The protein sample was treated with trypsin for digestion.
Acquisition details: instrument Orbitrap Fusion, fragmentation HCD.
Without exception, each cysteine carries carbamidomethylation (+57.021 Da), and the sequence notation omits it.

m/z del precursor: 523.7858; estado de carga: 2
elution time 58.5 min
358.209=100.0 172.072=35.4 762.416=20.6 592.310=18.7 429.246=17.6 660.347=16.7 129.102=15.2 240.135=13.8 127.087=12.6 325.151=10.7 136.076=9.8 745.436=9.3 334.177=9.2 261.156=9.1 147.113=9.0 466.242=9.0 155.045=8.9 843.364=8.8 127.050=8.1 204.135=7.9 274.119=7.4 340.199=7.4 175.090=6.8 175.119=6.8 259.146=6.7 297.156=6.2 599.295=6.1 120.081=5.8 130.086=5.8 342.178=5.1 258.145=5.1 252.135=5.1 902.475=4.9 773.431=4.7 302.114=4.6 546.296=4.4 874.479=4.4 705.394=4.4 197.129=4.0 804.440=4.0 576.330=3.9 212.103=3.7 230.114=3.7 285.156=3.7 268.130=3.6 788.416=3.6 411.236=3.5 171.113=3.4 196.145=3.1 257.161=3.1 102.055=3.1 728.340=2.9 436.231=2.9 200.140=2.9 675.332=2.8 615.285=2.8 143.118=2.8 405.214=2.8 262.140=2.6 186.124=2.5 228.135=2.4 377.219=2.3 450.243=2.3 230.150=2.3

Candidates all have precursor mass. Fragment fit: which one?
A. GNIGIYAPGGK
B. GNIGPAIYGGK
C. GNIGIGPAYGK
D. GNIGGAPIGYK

Candidate A: GNIGIYAPGGK.

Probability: 0.99
Peak identities: y4 (358.209), b2 (172.072), y8 (762.416), y6 (592.310), y5 (429.246), y1-H2O (129.102), b4-NH3 (325.151), Imm-Y (136.076), int GIY (334.177), y3 (261.156), y1 (147.113), b2-NH3 (155.045), y2 (204.135), y4-H2O (340.199), y1-NH3 (130.086), b4 (342.178), y7 (705.394), int PGG (212.103), b3 (285.156), b3-NH3 (268.130), int IG (171.113), a3 (257.161), int NI-CO (200.140), int IG-CO (143.118), int GIYA (405.214), y2-H2O (186.124), int NI (228.135)